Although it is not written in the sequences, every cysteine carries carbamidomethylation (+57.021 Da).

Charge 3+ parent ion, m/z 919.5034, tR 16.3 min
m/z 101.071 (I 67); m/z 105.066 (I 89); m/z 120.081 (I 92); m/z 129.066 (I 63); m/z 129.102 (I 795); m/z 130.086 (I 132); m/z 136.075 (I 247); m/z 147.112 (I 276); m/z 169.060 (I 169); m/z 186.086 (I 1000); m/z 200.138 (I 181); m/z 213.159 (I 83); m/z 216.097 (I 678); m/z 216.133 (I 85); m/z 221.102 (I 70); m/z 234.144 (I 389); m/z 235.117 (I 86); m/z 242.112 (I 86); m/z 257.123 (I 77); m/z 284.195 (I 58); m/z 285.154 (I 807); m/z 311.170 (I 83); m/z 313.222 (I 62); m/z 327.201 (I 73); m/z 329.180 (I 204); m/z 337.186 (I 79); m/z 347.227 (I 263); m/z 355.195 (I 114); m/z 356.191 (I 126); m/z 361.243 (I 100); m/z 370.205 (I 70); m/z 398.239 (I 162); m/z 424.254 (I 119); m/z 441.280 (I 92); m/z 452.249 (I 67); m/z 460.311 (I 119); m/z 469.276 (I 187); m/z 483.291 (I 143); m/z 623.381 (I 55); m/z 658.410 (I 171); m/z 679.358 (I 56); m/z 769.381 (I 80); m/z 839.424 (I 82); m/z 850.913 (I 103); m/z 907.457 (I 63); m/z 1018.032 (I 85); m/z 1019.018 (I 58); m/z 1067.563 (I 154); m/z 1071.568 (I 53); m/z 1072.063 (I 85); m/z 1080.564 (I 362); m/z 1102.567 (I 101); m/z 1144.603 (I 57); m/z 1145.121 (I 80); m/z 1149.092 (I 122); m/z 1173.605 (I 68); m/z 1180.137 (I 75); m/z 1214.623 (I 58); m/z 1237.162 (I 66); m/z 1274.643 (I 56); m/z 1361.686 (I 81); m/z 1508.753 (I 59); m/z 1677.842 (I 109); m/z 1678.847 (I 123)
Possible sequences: {"GQVLAKPGSIKPHTQFESEVYILSK": "99%"}
Mods: none | Theoretical neutral mass: 2755.4909 Da | Intensity explained: 72% | Bond coverage: 13 of 24 | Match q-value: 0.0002 | Neutral mass: 2755.488 Da | Order taken from the database: G1-Q2, P7-K11, P12-Q15, E17-E19, V20-Y21
Labelled peaks: [(101.071, "Q immonium"), (120.081, "F immonium"), (129.102, "y1-H2O"), (130.086, "y1-NH3"), (136.075, "Y immonium"), (147.112, "y1"), (169.060, "b2-NH3"), (186.086, "b2"), (200.138, "internal AK"), (213.159, "internal VL"), (216.133, "y2-H2O"), (234.144, "y2"), (235.117, "internal PH"), (242.112, "internal PGS"), (284.195, "internal VLA"), (285.154, "b3"), (313.222, "internal LAK"), (347.227, "y3"), (355.195, "internal PGSI"), (370.205, "internal KPGS"), (398.239, "b4"), (441.280, "a5"), (452.249, "b5-NH3"), (460.311, "y4"), (469.276, "b5"), (483.291, "internal PGSIK"), (839.424, "y14++"), (1018.032, "b19++"), (1067.563, "y9"), (1071.568, "y19-H2O++"), (1072.063, "y19-NH3++"), (1080.564, "y19++"), (1144.603, "y20++"), (1149.092, "b21++"), (1180.137, "y21++"), (1214.623, "y10"), (1677.842, "y14"), (1678.847, "y14 isotope")]

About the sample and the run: The protease here was trypsin. Spectra from Q Exactive HF, fragmentation method HCD.